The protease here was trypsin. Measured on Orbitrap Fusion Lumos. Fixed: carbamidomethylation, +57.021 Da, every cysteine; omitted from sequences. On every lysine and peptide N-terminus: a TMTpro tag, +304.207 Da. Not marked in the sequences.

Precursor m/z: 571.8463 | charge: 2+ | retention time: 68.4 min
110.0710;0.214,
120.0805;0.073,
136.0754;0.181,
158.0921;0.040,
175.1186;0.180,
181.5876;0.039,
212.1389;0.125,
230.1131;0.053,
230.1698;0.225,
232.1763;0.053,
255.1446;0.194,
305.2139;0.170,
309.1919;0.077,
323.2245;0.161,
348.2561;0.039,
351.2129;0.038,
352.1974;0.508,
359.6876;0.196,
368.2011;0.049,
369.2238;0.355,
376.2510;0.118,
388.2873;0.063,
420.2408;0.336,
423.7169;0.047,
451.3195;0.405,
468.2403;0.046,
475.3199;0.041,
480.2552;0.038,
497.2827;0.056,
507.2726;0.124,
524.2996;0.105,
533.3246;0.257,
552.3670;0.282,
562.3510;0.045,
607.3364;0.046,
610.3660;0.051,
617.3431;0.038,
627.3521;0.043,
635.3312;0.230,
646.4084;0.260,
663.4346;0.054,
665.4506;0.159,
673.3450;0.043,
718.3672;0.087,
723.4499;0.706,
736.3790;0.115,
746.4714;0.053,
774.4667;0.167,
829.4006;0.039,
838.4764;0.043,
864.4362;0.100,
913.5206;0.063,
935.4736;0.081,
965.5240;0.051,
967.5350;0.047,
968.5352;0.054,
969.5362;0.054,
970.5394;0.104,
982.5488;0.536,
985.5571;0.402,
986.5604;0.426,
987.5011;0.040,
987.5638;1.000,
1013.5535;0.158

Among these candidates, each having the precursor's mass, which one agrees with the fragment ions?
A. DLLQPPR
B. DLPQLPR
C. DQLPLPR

Candidate A.

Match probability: 0.99
Annotated peaks: 158.0921 = y1-NH3, 175.1186 = y1, 255.1446 = y2-NH3, 305.2139 = cleaved tag, 351.2129 = y3-H2O, 352.1974 = y3-NH3, 369.2238 = y3, 420.2408 = b1, 480.2552 = y4-NH3, 497.2827 = y4, 533.3246 = b2, 610.3660 = y5, 646.4084 = b3, 723.4499 = y6, 746.4714 = a4, 774.4667 = b4
Likely interfering peptide: DSQTQAILTK/3 at m/z 571.67, with 451.3195 = y1, 507.2726 = b2, 552.3670 = y2, 635.3312 = b3, 665.4506 = y3, 736.3790 = b4, 864.4362 = b5, 935.4736 = b6